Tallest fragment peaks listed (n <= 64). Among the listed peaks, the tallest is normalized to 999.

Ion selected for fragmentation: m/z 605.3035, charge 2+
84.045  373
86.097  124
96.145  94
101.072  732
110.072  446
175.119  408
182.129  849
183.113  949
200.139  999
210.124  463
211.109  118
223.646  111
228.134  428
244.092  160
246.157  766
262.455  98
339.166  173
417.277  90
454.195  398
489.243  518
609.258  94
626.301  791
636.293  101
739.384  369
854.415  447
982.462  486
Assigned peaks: {"imm E-H2O": 84.045, "imm L/I": 86.097, "a(1)": 101.072, "imm H": 110.072, "y(1)": 175.119, "a(2)": 200.139, "b(2)-H2O": 210.124, "b(2)-NH3": 211.109, "b(2)": 228.134, "int(QD)": 244.092, "y(2)": 246.157, "b(3)-NH3": 339.166, "b(4)-NH3": 454.195, "y(4)": 489.243, "y(5)": 626.301, "y(6)": 739.384, "y(7)": 854.415, "y(8)": 982.462}
Proposed peptides:
#1 QVQDIHNEAR - 99%
PTMs: none
Formula: C49H80N18O18
Precursor mass error: +2.2 ppm
Explained intensity: 77%
Bond coverage: 7 of 9
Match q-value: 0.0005
Protein match: RRM domain-containing protein (SMACR_00702, A0A8S8ZWS9)
Location: 202-211
Species: Sordaria macrospora
Precursor neutral mass: 1208.592 Da
Residues the ladder does not order: Q1-V2, N7-E8

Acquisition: Organism of origin: Sordaria macrospora. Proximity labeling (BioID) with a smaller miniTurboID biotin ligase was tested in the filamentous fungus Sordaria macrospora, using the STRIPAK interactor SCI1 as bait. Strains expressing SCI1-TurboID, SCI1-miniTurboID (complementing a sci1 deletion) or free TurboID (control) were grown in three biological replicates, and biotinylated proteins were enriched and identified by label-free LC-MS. Sample details: material: mycelium, biotin affinity-enriched proteins; medium: Biomalt maize medium. Proteolytic enzyme: trypsin. The instrument was Q Exactive HF. Processing: isotope clusters collapsed and converted to charge 1; other peaks left as measured.